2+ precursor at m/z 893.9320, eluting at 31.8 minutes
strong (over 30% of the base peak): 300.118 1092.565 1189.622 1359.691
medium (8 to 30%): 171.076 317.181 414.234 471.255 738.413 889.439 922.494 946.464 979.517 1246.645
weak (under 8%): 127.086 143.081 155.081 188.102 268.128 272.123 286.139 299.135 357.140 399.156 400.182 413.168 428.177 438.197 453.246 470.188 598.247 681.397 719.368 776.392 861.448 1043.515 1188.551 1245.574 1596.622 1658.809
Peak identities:
127.09 int. GP-28
143.08 int. P(+15.99)G-28
155.08 int. GP
171.08 int. P(+15.99)G
268.13 int. P(+15.99)GP
299.14 b4
300.12 int. P(+15.99)GE
317.18 y3
357.14 int. GEP(+15.99)G
400.18 a5
413.17 int. P(+15.99)GEP(+15.99)
414.23 y4
428.18 b5
438.20 int. P(+15.99)GPP(+15.99)G
470.19 int. P(+15.99)GEP(+15.99)G
471.26 y5
598.25 b7
681.40 y7
738.41 y8
922.49 y10
979.52 y11
1092.57 y12
1189.62 y13
1246.65 y14
1359.69 y15
1658.81 y18
Candidate sequences:
  GAP(+15.99)GEP(+15.99)GPP(+15.99)GPSGPIGPP(+15.99)GK [likely, 70%]
  something unlisted [unlikely, 30%]
Neutral mass: 1785.849 Da

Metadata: Sample source (organism): Schistosoma mansoni. The protein sample was treated with trypsin for digestion. The instrument was Q Exactive HF.